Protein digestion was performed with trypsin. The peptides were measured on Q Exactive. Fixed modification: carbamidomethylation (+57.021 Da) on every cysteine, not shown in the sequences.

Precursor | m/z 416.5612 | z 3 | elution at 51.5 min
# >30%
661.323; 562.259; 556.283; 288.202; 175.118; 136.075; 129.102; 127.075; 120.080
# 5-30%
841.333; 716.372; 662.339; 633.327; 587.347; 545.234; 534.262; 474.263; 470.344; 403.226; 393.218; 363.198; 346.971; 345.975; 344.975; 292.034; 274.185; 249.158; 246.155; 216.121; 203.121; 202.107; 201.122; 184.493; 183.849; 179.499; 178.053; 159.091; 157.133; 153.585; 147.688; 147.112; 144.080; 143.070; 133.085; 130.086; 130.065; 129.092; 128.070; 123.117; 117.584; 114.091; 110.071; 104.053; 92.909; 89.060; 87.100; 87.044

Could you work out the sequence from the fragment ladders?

Charge 3+ and m/z 416.5612 put the neutral mass of the precursor at 1246.662 Da.

y series | from C-terminus | start H2O + H+ (19.018):
y1 175.118: +156.100 = R
y2 288.202: +113.084 = L/I
y3 403.226: +115.024 = D
y4 474.263: +71.037 = A
y5 587.347: +113.084 = L/I
Difference between MH+ and the last y ion: 660.32 = residues not identified by this step

b ladder from the N-terminus, baseline proton = 1.007:
b? 562.259: +561.252 = residues not identified by this step
b? 661.323: +99.064 = V

Putting the steps together: [561.252]VLADLR. This is not a full sequence. I and L are not distinguished.

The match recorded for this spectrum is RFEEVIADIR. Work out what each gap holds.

561.252: RFEE, 561.255 by calculation
Its calculated mass is 1246.667 Da, and the precursor gives 1246.662.

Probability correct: 99%
Fragment assignments: 120.080 -> Imm-F, 144.080 -> b2-NH3++, 175.118 -> y1+, 288.202 -> y2+, 403.226 -> y3+, 474.263 -> y4+, 534.262 -> a4+, 545.234 -> b4-NH3+, 562.259 -> b4+, 587.347 -> y5+, 633.327 -> a5+, 661.323 -> b5+